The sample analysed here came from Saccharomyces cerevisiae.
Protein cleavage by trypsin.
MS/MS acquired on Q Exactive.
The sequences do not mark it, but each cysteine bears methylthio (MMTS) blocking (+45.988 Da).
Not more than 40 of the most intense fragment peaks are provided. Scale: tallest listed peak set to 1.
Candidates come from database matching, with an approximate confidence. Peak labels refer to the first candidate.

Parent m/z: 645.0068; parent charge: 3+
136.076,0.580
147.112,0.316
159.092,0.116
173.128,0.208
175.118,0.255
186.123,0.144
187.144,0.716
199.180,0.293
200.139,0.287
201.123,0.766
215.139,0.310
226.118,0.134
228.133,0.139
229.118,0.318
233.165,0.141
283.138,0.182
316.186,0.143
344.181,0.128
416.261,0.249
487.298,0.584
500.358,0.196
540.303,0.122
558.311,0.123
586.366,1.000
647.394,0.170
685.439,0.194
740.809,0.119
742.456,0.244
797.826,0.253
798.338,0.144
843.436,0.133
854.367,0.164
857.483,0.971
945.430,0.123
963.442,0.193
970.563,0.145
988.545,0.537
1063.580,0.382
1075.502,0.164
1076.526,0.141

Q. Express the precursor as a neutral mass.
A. That works out to 1931.999 Da: (m/z − 1.00728) × 3.

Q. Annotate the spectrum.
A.
- y1 +R, 175.118
- y3 +LQ, 416.261
- y4 +A, 487.298
- y5 +V, 586.366
- y6 +V, 685.439
- y7 +G, 742.456
- y8 +N[+0.9840], 857.483
- y9 +L, 970.563
- b8, 963.442
- b9 +L, 1076.526
- b8-H2O, 945.430

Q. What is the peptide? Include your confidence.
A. FKENEDLSLN[+0.9840]GVVALQR
Conf.: 99%
Runners-up: -